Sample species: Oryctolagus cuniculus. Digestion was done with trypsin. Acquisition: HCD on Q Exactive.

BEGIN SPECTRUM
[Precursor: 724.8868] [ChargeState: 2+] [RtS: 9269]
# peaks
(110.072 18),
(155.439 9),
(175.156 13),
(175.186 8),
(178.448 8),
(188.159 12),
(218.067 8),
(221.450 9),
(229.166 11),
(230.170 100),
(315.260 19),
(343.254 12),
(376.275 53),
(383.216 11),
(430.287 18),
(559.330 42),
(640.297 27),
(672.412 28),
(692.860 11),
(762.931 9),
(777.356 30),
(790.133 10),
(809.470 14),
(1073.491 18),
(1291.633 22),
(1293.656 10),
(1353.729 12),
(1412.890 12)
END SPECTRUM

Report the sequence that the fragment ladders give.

Neutral mass 1447.759 Da (precursor m/z 724.8868, 2+).

y-ion ladder, read starting at the C-terminus, from H2O plus a proton (19.018):
y1 376.275: +357.257 = K(+229.16)
y3 640.297: +264.022 = a gap (could be C(+45.99) + D, in either order)
y4 777.356: +137.059 = H
Delta (MH+ - last y): 671.41 = a stretch that the mass alone does not identify

b series, reading in from the N-terminus, initial value a proton (1.007):
b1 343.254: +342.247 = L/I with the terminal +229.16
b2 430.287: +87.033 = S
b3 559.330: +129.043 = E
b4 672.412: +113.082 = L/I
b5 809.470: +137.058 = H
b7 1073.491: +264.021 = a gap (could be C(+45.99) + D, in either order)
Interval from the last b ion to the full peptide (MH+ less H2O): 357.26 = K(+229.16)

Combined: [TMT6plex]-LSELH{264.021}K[TMT6plex]. These steps give only the mass of each gap. Mass does not tell L from I, so L stands for either.

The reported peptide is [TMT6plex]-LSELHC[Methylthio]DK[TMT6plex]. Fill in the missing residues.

264.021: C[Methylthio]D, 264.024 by calculation
Peptide mass: 1447.757 Da (calculated).

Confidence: very high, 99%
Annotated peaks:
| m/z | ion |
|---|---|
| 110.072 | immonium H |
| 230.170 | cleaved tag |
| 315.260 | a1 |
| 343.254 | b1 |
| 376.275 | y1 |
| 430.287 | b2 |
| 559.330 | b3 |
| 640.297 | y3 |
| 672.412 | b4 |
| 777.356 | y4 |
| 809.470 | b5 |
| 1073.491 | b7 |